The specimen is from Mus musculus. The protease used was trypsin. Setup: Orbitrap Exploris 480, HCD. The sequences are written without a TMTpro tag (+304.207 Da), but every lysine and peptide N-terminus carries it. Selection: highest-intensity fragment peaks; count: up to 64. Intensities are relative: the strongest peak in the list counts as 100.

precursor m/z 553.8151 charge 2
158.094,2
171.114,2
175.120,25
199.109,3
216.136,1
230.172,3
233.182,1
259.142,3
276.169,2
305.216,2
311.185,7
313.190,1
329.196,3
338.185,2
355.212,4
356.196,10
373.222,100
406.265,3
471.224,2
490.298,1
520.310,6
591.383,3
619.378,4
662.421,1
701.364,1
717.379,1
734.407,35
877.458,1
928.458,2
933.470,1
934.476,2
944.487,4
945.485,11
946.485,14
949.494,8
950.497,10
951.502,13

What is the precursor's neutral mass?
1105.616 Da = 2 × (m/z − 1.00728).

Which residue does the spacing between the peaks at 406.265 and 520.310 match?
The match is asparagine (N): gap 114.045, residue mass 114.043.

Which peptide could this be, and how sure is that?
TNVDPTR 0.99

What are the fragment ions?
158.094 [y1-NH3+], 171.114 [int PT-CO], 175.120 [y1+], 199.109 [int PT], 259.142 [y2-NH3+], 276.169 [y2+], 305.216 [tag ion], 355.212 [y3-H2O+], 356.196 [y3-NH3+], 373.222 [y3+], 406.265 [b1+], 471.224 [y4-NH3+], 520.310 [b2+], 591.383 [a3+], 619.378 [b3+], 701.364 [y6+], 717.379 [b4-NH3+], 734.407 [b4+]

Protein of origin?
Centrosomal protein of 76 kDa (Cep76, Q0VEJ0), residues 99 to 105.

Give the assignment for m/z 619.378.
The peak at m/z 619.378 is the ion b3+, which here means the first 3 residues (TNV), charge 1+.

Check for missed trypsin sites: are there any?
Missed sites: 0.